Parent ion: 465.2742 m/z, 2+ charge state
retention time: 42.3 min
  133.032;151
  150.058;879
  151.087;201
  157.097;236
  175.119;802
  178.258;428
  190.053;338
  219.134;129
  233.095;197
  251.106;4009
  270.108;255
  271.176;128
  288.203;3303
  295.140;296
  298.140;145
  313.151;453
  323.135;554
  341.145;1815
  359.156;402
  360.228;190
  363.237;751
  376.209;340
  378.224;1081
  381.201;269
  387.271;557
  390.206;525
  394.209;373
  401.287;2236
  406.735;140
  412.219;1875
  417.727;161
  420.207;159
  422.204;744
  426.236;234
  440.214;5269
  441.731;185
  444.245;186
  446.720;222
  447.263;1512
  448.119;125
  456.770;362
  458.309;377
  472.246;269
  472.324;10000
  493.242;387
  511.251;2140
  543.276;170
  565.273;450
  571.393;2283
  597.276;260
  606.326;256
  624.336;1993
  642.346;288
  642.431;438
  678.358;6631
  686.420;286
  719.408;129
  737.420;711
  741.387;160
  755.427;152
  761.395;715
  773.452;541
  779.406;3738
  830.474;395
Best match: VGSDIAVLR (confidence 99%)
Modifications: none; Elemental formula: C40H72N12O13; Calculated mass: 928.5342 Da; Precursor error: -0.4 ppm; Backbone bonds with an ion: 8 of 8; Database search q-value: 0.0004; From protein: Cyclic AMP-dependent transcription factor ATF-6 alpha (ATF6, P18850); Residues: 300-308; Neutral mass: 928.534 Da
What each peak is:
288.203: y2
571.393: y5
624.336: b7-H2O
341.145: b4-H2O
378.224: y7-H2O++
175.119: y1
737.420: b8-H2O
387.271: y3
773.452: y7
359.156: b4
830.474: y8
458.309: y4
642.346: b7
686.420: y6
157.097: b2
543.276: b6
755.427: b8
406.735: y8-H2O++
271.176: y2-NH3

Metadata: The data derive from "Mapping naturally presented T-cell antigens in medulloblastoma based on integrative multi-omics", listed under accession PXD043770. Organism(s): Homo sapiens. Recorded for this sample: material: brain tumor tissue; clinical group: medulloblastoma; extract: HLA class I immunoprecipitation (W6/32). Digestion enzyme: none used. Which instrument and fragmentation? Orbitrap Fusion Lumos and CID.